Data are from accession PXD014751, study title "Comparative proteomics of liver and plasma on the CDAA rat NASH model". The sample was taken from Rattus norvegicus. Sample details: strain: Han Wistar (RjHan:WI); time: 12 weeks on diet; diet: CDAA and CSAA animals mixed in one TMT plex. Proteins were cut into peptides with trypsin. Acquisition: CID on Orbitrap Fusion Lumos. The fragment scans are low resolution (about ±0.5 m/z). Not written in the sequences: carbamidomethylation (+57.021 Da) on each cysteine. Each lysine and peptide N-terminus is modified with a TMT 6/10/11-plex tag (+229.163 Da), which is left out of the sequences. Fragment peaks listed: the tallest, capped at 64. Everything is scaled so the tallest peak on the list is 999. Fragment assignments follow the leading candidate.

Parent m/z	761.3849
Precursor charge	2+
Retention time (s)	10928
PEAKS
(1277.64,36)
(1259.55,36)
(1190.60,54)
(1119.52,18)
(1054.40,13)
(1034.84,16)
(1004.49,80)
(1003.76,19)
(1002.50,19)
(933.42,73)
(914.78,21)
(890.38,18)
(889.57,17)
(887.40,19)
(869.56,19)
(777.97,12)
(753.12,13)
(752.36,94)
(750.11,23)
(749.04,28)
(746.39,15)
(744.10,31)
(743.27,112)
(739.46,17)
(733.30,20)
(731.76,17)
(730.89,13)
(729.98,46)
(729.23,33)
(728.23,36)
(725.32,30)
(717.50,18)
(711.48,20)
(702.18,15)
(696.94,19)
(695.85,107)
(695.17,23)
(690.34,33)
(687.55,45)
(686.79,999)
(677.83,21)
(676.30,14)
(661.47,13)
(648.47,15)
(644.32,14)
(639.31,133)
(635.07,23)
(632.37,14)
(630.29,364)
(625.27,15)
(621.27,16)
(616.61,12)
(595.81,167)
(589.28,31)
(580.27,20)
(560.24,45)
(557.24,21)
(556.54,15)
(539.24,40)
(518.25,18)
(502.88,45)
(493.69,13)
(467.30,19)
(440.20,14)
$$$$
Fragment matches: y(6)+ = 589.28, p-H2O++ = 752.36, b(6)+ = 933.42, b(7)+ = 1004.49, b(9)+ = 1190.60, b(10)-H2O+ = 1259.55, b(10)+ = 1277.64
Suggested sequence: M(ox)EEQGLADASLL [strong, 90%]
Elemental formula: C61[13C]4H109N14[15N]O24S; Calculated monoisotopic mass: 1520.7595 Da; Cleavages seen: 4 of 11; Source protein: Ataxin-10 (Atxn10, Q9ER24); Residues: 439-450; Specificity: one end was not made by the enzyme